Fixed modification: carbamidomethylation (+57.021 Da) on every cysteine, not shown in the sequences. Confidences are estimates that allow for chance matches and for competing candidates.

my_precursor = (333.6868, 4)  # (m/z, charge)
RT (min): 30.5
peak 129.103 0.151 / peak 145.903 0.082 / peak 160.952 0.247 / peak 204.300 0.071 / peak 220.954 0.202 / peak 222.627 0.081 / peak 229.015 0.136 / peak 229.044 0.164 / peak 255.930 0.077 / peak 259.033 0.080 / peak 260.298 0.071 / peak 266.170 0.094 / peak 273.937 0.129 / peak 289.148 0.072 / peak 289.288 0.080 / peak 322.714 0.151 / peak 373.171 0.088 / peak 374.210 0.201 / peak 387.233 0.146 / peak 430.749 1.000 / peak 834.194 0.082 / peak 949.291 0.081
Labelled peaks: 322.714 y5^2, 387.233 y6^2, 430.749 y7^2, 373.171 b3
Peptide call: KDEVSESRRLL
P(correct): 90%
Other candidates: nothing close
Elemental formula: C55H98N18O20
Theoretical neutral mass: 1330.7205 Da
Matched intensity: 40%
Cleavages seen: 4 of 10
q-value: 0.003
From protein: Neurofilament light polypeptide (NEFL, P07196)
Residues: 302-312
Species: Homo sapiens
Observed mass: 1330.718 Da
Order not fixed by the main ion series: K1-E3, S7-L11

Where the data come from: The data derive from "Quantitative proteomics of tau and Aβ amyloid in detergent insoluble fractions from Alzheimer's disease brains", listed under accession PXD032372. Derived from Homo sapiens. Sample conditions: material: frontal cortex; clinical group: Alzheimer's disease. Protease: Lys-N. The instrument in this experiment was Orbitrap Eclipse; ions were fragmented by HCD.